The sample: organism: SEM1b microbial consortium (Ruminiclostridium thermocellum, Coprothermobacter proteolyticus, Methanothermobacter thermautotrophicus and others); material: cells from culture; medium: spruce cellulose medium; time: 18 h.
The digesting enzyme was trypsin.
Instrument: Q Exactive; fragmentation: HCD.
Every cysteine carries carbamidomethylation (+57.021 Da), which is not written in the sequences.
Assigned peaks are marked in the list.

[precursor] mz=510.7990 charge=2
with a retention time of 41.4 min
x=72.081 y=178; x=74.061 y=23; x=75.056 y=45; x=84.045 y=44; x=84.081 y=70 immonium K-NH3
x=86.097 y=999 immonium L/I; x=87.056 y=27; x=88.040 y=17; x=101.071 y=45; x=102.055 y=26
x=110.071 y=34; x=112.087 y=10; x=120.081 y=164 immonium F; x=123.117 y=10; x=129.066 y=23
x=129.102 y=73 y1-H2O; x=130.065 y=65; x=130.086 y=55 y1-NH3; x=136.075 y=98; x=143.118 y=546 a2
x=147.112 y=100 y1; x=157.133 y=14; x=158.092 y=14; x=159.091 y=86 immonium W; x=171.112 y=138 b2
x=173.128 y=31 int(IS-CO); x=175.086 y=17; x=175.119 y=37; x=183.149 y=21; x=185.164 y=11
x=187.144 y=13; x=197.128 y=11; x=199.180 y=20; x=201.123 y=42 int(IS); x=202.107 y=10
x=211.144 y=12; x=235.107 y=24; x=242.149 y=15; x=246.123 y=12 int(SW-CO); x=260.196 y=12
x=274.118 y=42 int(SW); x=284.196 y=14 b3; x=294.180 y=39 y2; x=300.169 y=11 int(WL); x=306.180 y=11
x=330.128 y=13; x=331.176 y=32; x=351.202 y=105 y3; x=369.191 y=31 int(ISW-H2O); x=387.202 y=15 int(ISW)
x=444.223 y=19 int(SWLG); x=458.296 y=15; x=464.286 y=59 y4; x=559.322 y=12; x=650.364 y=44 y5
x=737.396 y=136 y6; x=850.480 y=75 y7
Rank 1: GIISWLGFK
ID confidence: 99%
Modified residues: none
Molecular formula: C51H77N11O11
Monoisotopic mass: 1019.5804 Da
Taxon: Acetivibrio thermocellus
Order not shown by the fragments: G1-I2